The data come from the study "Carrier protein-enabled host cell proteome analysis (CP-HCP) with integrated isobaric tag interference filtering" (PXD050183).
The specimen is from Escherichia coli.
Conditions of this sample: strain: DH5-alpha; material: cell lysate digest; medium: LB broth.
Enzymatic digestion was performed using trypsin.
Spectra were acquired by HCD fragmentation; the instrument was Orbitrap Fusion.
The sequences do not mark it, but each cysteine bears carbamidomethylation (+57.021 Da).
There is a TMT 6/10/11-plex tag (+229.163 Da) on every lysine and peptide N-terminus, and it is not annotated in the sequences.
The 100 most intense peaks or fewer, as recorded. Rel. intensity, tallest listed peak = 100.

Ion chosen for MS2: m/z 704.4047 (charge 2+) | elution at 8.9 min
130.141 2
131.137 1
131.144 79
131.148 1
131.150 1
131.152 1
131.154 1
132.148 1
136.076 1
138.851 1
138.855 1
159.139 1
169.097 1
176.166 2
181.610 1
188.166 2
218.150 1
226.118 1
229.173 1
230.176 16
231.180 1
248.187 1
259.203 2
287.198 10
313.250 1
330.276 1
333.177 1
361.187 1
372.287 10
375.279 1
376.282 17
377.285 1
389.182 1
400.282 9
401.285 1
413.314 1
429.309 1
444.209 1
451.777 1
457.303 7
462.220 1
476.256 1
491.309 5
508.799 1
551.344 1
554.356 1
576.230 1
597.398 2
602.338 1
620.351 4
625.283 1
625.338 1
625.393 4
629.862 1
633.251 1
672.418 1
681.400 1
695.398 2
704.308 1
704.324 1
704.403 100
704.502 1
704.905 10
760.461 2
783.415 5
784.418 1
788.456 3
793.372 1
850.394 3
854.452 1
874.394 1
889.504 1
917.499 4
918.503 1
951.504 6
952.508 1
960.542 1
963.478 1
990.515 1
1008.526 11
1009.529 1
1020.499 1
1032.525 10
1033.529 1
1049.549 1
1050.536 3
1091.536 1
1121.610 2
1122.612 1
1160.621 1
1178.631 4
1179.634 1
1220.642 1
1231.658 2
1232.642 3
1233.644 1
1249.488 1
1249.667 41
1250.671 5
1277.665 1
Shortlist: {"GIGPAYEDK": "99%"}
Modifications: only the fixed ones
Calculated mass: 1406.7811 Da
Mass error: +9.7 ppm
Share of listed intensity explained: 75%
Bonds covered: 8 of 8
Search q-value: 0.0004
Protein's organism: Escherichia coli
Observed mass: 1406.795 Da
Stretches of unproven order: none
Annotation: 130.141 [reporter ion], 131.137 [reporter ion], 131.144 [reporter ion], 131.148 [reporter ion], 131.150 [reporter ion], 131.152 [reporter ion], 136.076 [imm Y], 169.097 [int. PA], 226.118 [int. GPA], 259.203 [a1], 287.198 [b1], 372.287 [a2], 376.282 [y1], 377.285 [y1 13C], 389.182 [int. GPAY], 400.282 [b2], 401.285 [b2 13C], 429.309 [a3], 457.303 [b3], 476.256 [y6^2], 491.309 [y2], 554.356 [b4], 597.398 [a5], 602.338 [y3-18], 620.351 [y3], 625.393 [b5], 695.398 [prec-18^2], 704.403 [prec^2], 704.905 [prec^2 13C], 760.461 [a6], 783.415 [y4], 784.418 [y4 13C], 788.456 [b6], 854.452 [y5], 889.504 [a7], 917.499 [b7], 918.503 [b7 13C], 951.504 [y6], 952.508 [y6 13C], 990.515 [y7-18], 1008.526 [y7], 1009.529 [y7 13C], 1032.525 [b8], 1033.529 [b8 13C], 1121.610 [y8], 1122.612 [y8 13C]